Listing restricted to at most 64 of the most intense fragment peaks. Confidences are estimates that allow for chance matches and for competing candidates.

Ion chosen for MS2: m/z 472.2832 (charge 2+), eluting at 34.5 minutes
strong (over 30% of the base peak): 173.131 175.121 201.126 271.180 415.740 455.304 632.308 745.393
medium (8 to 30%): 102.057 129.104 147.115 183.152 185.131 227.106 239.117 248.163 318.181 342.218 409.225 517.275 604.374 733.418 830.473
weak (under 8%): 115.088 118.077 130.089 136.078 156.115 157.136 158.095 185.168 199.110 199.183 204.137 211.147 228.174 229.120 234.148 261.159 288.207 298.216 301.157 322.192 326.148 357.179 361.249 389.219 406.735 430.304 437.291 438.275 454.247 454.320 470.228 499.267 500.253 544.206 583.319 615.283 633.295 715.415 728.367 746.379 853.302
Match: LPESGVITK
Match probability: 99%
Formula: C42H74N10O14 | Monoisotopic mass: 942.5386 Da | Backbone bonds with an ion: 6 of 8 | Protein match: Dihydroxyacetone kinase subunit DhaK (dhaK, A0AAW9KC19) | Protein positions: 30-38
Matched peaks: 147.115 (y1), 248.163 (y2), 361.249 (y3), 604.374 (y6), 733.418 (y7), 830.473 (y8), 415.740 (y8++), 211.147 (b2), 583.319 (b6), 129.104 (y1-H2O), 130.089 (y1-NH3), 406.735 (y8-H2O++), 183.152 (a2), 470.228 (internal PESGV), 102.057 (imm(E))

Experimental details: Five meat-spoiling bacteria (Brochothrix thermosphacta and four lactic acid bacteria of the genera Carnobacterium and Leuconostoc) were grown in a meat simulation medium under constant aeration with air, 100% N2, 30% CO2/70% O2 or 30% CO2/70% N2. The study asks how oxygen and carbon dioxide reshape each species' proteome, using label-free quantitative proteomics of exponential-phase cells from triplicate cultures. Recorded for this sample: material: bacterial cells; medium: meat simulation medium; time: exponential growth phase. Proteins were cut into peptides with trypsin. These are HCD spectra acquired on Q Exactive HF-X.